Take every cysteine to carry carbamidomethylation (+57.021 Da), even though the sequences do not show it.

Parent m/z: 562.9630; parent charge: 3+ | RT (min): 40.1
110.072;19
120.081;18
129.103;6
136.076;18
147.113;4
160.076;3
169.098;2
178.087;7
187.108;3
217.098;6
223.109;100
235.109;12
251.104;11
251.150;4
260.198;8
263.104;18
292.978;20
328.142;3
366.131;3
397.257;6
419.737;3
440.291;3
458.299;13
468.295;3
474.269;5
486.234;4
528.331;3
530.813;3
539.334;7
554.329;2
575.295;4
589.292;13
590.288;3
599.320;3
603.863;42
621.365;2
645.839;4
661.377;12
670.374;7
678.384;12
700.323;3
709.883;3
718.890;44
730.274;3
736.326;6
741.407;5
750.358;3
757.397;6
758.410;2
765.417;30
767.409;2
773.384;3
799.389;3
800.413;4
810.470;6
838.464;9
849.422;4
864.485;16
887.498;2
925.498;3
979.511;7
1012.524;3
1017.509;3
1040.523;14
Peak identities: 147.113 is y1 +K, 260.198 is y2 +L, 397.257 is y3 +H, 468.295 is y4 +A, 539.334 is y5 +A, 670.374 is y6 +M, 741.407 is y7 +A, 838.464 is y8 +P, 419.737 is y8 2+, 554.329 is y10 2+ +RI, 603.863 is y11 2+ +V, 661.377 is y12 2+ +D, 718.890 is y13 2+ +D, 251.104 is b2 +SY, 366.131 is b3 +D, 736.326 is b6 +DVR, 849.422 is b7 +I, 1017.509 is b9 +PA, 129.103 is y1-H2O, 709.883 is y13-H2O 2+, 223.109 is a2, 169.098 is int PA, 251.150 is int HL, 486.234 is int DDVR, 110.072 is imm. H, 136.076 is imm. Y
Suggested sequence: SYDDVRIPAMAAHLK
ID confidence: firm
Mods: none; Molecular formula: C74H119N21O22S; Precursor error: +6.7 ppm; Species: Homo sapiens; Neutral mass: 1685.867 Da; Order taken from the database: S1-Y2

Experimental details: Sample origin: Homo sapiens. Proteins were cut into peptides with trypsin. The spectra were recorded with HCD fragmentation.